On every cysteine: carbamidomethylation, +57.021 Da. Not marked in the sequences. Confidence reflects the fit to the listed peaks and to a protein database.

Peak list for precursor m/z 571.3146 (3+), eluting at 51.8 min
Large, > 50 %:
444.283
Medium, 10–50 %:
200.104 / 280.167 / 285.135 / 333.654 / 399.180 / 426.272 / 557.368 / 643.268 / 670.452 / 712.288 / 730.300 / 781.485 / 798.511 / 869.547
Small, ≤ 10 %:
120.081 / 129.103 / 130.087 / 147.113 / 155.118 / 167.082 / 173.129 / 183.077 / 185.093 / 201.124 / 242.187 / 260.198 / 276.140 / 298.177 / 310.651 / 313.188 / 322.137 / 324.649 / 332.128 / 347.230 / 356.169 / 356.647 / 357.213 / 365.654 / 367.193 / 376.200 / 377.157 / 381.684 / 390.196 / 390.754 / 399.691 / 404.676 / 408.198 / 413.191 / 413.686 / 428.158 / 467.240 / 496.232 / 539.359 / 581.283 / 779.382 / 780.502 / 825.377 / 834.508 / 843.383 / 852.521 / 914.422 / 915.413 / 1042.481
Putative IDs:
- FHNPM[+15.9949]SIAQILPSLK [99%]
Error: +5.4 ppm
Share of listed intensity explained: 85%
Backbone bonds with an ion: 13 of 14
Source protein: Cobalamin binding intrinsic factor (CBLIF, P27352)
Protein positions: 262-276
Organism: Homo sapiens
Ion assignments: 120.081 [imm. F] | 129.103 [y1-H2O] | 130.087 [y1-NH3] | 147.113 [y1] | 167.082 [internal PS-H2O] | 173.129 [internal SI-CO] | 185.093 [internal PS] | 200.104 [internal AQ] | 201.124 [internal SI] | 242.187 [y2-H2O] | 260.198 [y2] | 280.167 [internal LPS-H2O] | 285.135 [b2] | 298.177 [internal LPS] | 313.188 [internal IAQ] | 322.137 [b5^2] | 332.128 [internal PM[+15.9949]S] | 347.230 [y3] | 356.647 [b6-H2O^2] | 365.654 [b6^2] | 390.754 [y7-H2O^2] | 399.180 [b3] | 413.191 [b7-H2O^2] | 413.686 [b7-NH3^2] | 426.272 [y4-H2O] | 444.283 [y4] | 496.232 [b4] | 539.359 [y5-H2O] | 557.368 [y5] | 643.268 [b5] | 670.452 [y6] | 712.288 [b6-H2O] | 730.300 [b6] | 779.382 [b7-CH4SO] | 780.502 [y7-H2O] | 781.485 [y7-NH3] | 798.511 [y7] | 825.377 [b7-H2O] | 843.383 [b7] | 852.521 [y8-NH3] | 869.547 [y8] | 914.422 [b8] | 1042.481 [b9]

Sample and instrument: Species of origin: Homo sapiens. Digestion enzyme: trypsin. Fragmentation | HCD.